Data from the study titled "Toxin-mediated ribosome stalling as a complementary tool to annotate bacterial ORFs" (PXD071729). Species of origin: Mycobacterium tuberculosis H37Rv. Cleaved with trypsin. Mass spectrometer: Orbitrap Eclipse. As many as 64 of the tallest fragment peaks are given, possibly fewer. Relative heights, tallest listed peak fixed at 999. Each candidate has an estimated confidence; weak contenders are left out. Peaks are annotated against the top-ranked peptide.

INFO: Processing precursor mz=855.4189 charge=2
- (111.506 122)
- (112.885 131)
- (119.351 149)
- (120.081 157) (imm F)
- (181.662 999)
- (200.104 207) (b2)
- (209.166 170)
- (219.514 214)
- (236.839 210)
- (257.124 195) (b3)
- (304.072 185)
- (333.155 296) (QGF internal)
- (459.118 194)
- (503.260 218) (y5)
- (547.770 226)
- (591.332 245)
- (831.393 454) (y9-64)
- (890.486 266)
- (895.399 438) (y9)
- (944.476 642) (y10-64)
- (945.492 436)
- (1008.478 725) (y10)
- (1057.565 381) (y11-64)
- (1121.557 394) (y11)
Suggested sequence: AQGFGQIIAM(ox)SSAAGER [high]
Theoretical neutral mass: 1708.8203 Da
Error: +1.7 ppm
Intensity explained: 54%
Bonds covered: 6 of 16
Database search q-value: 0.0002
From protein: Decaprenylphosphoryl-2-keto-beta-D-erythro-pentose reductase (dprE2, P9WGS9)
Residues: 136-152
Taxon: Mycobacterium tuberculosis
Neutral mass: 1708.823 Da